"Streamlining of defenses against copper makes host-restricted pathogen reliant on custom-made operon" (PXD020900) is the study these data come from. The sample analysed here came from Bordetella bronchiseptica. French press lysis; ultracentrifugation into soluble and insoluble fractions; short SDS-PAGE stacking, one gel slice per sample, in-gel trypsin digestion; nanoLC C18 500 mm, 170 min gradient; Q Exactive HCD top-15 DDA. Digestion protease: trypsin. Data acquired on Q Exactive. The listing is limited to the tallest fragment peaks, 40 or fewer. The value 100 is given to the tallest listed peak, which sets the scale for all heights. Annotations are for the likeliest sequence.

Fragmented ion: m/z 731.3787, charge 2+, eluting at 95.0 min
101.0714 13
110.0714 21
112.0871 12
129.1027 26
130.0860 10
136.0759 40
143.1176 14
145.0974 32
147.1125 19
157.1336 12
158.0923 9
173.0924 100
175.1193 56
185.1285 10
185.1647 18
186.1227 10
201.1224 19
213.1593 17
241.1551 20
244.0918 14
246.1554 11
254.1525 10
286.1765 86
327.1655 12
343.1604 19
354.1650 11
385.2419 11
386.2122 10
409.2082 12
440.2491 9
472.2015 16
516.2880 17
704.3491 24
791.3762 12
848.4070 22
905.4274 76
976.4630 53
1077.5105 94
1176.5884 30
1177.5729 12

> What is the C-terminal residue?
R (arginine).

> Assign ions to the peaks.
112.0871 imm R-NH3, 145.0974 a(2), 157.1336 int(AI-CO), 158.0923 y(1)-NH3, 173.0924 b(2), 175.1193 y(1), 185.1285 int(AI), 185.1647 int(IV-CO), 201.1224 int(VT), 213.1593 int(IV), 246.1554 y(2), 286.1765 b(3), 385.2419 b(4), 516.2880 y(6), 704.3491 y(8), 791.3762 y(9), 848.4070 y(10), 905.4274 y(11), 976.4630 y(12), 1077.5105 y(13), 1176.5884 y(14)

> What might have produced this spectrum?
TAIVTAGGSGMGAAAAR
Conf.: 99%

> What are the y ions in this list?
y1, y2, y6, y8, y9, y10, y11, y12, y13 and y14.

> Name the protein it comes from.
Oxidoreductase, short chain dehydrogenase/reductase family protein (L490_1067, A0ABR4RB08), residues 6 to 22.

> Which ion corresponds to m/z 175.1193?
m/z 175.1193 = y(1); the last residue (R), charge 1+.

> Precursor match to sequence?
The m/z calculates to 731.3776, so the error is +1.6 ppm.